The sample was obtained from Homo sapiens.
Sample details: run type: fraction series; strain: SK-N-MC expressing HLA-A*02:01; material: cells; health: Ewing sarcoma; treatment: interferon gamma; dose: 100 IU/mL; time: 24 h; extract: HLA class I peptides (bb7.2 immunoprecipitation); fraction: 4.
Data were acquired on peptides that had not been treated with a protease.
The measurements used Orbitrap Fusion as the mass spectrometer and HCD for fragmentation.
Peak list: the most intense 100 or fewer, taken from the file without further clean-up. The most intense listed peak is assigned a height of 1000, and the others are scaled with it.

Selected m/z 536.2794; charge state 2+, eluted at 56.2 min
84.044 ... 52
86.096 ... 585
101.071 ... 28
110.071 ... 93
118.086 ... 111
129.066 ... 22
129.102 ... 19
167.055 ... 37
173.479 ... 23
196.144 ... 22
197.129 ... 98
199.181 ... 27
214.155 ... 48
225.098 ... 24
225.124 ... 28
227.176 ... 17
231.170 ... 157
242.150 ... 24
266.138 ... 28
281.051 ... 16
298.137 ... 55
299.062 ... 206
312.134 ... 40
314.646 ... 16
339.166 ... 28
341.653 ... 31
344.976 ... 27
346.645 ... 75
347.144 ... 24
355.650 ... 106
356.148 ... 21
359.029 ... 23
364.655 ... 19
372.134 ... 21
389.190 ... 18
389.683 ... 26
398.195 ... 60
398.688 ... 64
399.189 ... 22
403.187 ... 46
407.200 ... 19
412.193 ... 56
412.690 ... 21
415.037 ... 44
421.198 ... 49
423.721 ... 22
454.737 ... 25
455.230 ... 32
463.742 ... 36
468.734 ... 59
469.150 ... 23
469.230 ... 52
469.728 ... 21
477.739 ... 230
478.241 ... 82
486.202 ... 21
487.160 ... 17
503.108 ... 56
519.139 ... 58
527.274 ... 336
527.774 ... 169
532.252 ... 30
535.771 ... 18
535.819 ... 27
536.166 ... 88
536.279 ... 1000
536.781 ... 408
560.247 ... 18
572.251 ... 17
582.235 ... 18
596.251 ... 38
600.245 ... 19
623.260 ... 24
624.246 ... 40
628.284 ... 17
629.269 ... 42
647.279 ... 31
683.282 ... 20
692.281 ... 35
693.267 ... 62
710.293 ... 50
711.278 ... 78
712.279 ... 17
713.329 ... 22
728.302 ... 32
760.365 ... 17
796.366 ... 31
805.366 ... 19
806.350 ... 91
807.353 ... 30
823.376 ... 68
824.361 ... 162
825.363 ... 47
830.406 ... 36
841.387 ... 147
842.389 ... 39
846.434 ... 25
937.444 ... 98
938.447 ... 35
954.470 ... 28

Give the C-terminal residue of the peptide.
V, valine.

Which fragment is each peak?
| m/z | ion |
|---|---|
| 118.086 | y1 |
| 231.170 | y2 |
| 830.406 | y7 |
| 242.150 | b2 |
| 728.302 | b6 |
| 364.655 | b6^2 |
| 841.387 | b7 |
| 421.198 | b7^2 |
| 954.470 | b8 |
| 477.739 | b8^2 |
| 225.124 | b2-17 |
| 339.166 | b3-18 |
| 486.202 | b4-18 |
| 623.260 | b5-18 |
| 624.246 | b5-17 |
| 312.134 | b5-18^2 |
| 710.293 | b6-18 |
| 711.278 | b6-17 |
| 355.650 | b6-18^2 |
| 823.376 | b7-18 |
| 824.361 | b7-17 |
| 412.193 | b7-18^2 |
| 937.444 | b8-17 |
| 468.734 | b8-18^2 |
| 469.230 | b8-17^2 |
| 101.071 | a1 |
| 214.155 | a2 |
| 527.274 | precursor-18^2 |
| 536.279 | precursor^2 |
| 199.181 | internal II-28 |
| 225.098 | internal HS |
| 227.176 | internal II |
| 372.134 | internal M(ox)HS |
| 487.160 | internal DM(ox)HS |
| 84.044 | immonium Q-17 |
| 86.096 | immonium L/I |
| 110.071 | immonium H |
| 356.148 | b6-18^2 isotope |
| 412.690 | b7-18^2 isotope |
| 469.728 | b8-17^2 isotope |
| 478.241 | b8^2 isotope |
| 527.774 | precursor-18^2 isotope |
| 536.781 | precursor^2 isotope |
| 712.279 | b6-17 isotope |
| 825.363 | b7-17 isotope |
| 842.389 | b7 isotope |
| 938.447 | b8-17 isotope |

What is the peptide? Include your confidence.
QLDM(ox)HSIIV
P(correct): 0.99

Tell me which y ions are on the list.
y1, y2 and y7.

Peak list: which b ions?
b2, b6, b7 and b8.

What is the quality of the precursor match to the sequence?
m/z calculated: 536.2788. Resulting error: +1.1 ppm.